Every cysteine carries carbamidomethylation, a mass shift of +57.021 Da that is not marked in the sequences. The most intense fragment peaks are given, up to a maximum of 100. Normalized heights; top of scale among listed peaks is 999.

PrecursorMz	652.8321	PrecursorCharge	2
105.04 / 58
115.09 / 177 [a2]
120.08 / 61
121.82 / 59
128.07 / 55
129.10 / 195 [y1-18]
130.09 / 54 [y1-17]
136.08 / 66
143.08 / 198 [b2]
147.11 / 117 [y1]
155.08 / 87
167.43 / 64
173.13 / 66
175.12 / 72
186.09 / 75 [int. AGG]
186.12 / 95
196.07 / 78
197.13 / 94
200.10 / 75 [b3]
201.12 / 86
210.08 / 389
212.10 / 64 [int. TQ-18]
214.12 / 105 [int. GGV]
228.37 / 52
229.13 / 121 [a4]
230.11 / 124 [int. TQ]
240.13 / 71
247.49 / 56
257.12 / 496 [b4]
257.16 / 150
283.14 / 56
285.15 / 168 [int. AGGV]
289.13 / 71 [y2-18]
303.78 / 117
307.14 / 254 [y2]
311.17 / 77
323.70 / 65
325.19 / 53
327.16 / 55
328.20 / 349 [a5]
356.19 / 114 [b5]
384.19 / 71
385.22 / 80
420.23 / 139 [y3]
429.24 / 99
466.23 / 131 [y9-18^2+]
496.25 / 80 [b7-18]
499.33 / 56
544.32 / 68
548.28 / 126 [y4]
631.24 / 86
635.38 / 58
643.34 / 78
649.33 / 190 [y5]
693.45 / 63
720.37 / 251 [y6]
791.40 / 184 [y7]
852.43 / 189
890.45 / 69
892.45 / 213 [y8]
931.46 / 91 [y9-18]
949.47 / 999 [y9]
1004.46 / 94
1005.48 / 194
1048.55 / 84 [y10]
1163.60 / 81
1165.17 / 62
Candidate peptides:
1. AAGGVGTAATQLCK (prob. 0.99)
Chemical formula: C53H93N17O19S | Theoretical neutral mass: 1303.6554 Da | Intensity explained: 60% | Protein: Synaptic vesicle membrane protein VAT-1 homolog (LOC116295166, A0A6P8I1L8) | Measured neutral mass: 1303.650 Da | Termini: one end was not made by the enzyme

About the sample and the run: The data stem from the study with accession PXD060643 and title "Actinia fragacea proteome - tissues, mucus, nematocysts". This one is from Actinia fragacea. Peptides were generated by digestion with trypsin. Measured on Q Exactive HF (HCD).